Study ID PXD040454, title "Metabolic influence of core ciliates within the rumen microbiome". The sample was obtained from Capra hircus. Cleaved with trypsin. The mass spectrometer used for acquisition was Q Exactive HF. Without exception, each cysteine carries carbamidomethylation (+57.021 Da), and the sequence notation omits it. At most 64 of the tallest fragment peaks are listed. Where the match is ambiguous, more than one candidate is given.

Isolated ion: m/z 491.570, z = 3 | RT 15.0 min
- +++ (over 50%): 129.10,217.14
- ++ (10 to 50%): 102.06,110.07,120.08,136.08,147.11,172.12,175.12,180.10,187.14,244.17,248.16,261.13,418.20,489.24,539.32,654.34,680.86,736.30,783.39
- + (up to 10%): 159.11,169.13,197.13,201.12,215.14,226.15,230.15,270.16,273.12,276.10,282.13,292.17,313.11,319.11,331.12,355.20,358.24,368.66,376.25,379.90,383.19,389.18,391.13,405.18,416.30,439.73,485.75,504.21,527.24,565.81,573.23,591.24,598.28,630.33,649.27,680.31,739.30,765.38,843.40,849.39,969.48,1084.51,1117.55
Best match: IM(+15.99)QDSVEDYKTK 0.99
Elemental formula: C62H101N15O24S | Calculated mass: 1471.6865 Da | Matched intensity: 49% | From protein: Keratin 4 (KRT4, A0A452G800) | Taxon: Capra hircus | Order not fixed by the main ion series: none
Peak annotations:
- y(1), 147.11
- y(2), 248.16
- y(3), 376.25
- y(4), 539.32
- y(4)²⁺, 270.16
- y(5), 654.34
- y(6), 783.39
- y(8), 969.48
- y(9), 1084.51
- y(11)²⁺, 680.31
- b(2), 261.13
- b(3), 389.18
- b(4), 504.21
- b(5), 591.24
- y(1)-H2O, 129.10
- y(2)-H2O, 230.15
- y(3)-H2O, 358.24
- y(6)-H2O, 765.38
- y(6)-H2O²⁺, 383.19
- y(10)-NH3²⁺, 598.28
- b(2)-CH4SO, 197.13
- b(5)-CH4SO, 527.24
- b(5)-H2O, 573.23
- int(QDS-H2O), 313.11
- int(QDS), 331.12
- int(M(+15.99)QD), 391.13
- imm. E, 102.06
- imm. Y, 136.08